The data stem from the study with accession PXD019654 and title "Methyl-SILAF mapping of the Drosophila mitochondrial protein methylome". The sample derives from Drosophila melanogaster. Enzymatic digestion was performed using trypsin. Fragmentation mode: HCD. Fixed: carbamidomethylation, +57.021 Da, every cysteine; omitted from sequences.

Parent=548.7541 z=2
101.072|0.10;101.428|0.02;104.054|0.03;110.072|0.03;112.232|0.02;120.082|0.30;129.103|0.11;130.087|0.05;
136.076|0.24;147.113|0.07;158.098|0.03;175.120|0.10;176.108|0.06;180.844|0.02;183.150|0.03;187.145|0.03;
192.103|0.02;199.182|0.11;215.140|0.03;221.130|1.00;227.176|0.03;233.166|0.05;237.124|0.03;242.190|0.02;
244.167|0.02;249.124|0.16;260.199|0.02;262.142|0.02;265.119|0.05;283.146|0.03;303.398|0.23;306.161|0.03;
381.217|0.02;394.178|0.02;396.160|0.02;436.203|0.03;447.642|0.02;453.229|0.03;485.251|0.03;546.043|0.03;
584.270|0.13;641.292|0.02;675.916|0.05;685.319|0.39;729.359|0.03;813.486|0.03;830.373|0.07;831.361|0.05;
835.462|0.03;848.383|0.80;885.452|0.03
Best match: TFYTMFMR
Confidence in the match: 99%
Runners-up: none
Mods: none
Chemical formula: C51H73N11O12S2
Explained intensity: 70%
Backbone bonds with an ion: 6 of 7
From protein: GH08937p (ND-24, Q7JYN2)
Specificity: one end was not made by the enzyme
Peak assignments:
104.054	immonium M
120.082	immonium F
136.076	immonium Y
175.120	y1
221.130	a2
237.124	internal YT-CO
249.124	b2
265.119	internal YT
306.161	y2
394.178	b3-H2O
396.160	internal YTM
436.203	y3-NH3
453.229	y3
584.270	y4
685.319	y5
830.373	y6-H2O
831.361	y6-NH3
848.383	y6